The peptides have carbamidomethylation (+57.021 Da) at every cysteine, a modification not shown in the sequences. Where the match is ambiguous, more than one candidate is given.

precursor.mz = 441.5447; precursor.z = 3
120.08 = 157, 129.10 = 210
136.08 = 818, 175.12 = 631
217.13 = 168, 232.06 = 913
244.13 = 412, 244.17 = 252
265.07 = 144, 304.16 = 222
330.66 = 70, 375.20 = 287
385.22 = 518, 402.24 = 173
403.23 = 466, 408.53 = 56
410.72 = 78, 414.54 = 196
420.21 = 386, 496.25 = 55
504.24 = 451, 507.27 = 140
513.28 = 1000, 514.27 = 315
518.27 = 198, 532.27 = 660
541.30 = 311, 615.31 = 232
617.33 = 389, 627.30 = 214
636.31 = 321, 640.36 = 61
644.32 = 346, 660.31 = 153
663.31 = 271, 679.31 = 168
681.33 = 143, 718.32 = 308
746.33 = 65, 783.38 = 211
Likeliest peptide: RLDQM(+15.99)MEVER (favoured); RLDQMM(+15.99)EVER (outside chance)
Localization is not certain.
Protein match: Cilia- and flagella-associated protein 45 (CFAP45, Q9UL16); Precursor neutral mass: 1321.612 Da
Fragment annotation (best match):
| m/z | ion |
|---|---|
| 513.28 | b4 |
| 532.27 | y4 |
| 175.12 | y1 |
| 385.22 | b3 |
| 403.23 | y3 |
| 420.21 | prec-CH4SO+++ |
| 663.31 | y5 |
| 304.16 | y2 |
| 660.31 | b5 |
| 330.66 | b5++ |
| 496.25 | b4-NH3 |

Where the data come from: Sample source (organism): Homo sapiens. enzyme=trypsin. Fragmentation type: HCD.